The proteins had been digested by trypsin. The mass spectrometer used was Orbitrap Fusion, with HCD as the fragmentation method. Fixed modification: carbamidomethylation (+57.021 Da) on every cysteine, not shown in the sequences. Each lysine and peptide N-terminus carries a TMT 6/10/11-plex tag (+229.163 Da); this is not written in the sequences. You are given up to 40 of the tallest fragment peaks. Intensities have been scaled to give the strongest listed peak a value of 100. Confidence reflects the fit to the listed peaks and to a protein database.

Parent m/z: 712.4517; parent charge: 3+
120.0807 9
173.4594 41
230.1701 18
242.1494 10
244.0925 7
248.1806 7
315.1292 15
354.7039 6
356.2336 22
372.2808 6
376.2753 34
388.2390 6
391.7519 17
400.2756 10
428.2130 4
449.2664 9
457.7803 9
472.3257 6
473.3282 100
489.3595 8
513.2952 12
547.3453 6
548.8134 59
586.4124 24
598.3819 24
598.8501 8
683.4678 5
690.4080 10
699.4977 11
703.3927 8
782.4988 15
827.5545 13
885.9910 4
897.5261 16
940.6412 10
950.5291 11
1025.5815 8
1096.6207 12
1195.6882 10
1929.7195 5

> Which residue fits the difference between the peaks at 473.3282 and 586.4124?
Measured gap 113.0842 versus residue mass 113.0841: a match to leucine or isoleucine (L/I).

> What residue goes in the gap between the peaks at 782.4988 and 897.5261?
The gap is 115.0273, which matches aspartate (D), residue mass 115.0269.

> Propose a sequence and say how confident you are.
SAPLIADQAVLQLLPK
ID confidence: probable

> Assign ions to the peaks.
y1: 376.2753
y2: 473.3282
y3: 586.4124
y4: 699.4977
y5: 827.5545
y6: 940.6412
b2: 388.2390
b4: 598.3819
b6: 782.4988
b7: 897.5261
b8: 1025.5815
b9: 1096.6207
b10: 1195.6882
internal LQ: 242.1494
internal DQ: 244.0925
internal ADQ: 315.1292
internal IADQ: 428.2130
whole tag: 230.1701

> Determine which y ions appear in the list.
y1, y2, y3, y4, y5 and y6.

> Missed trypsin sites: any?
Count: 0.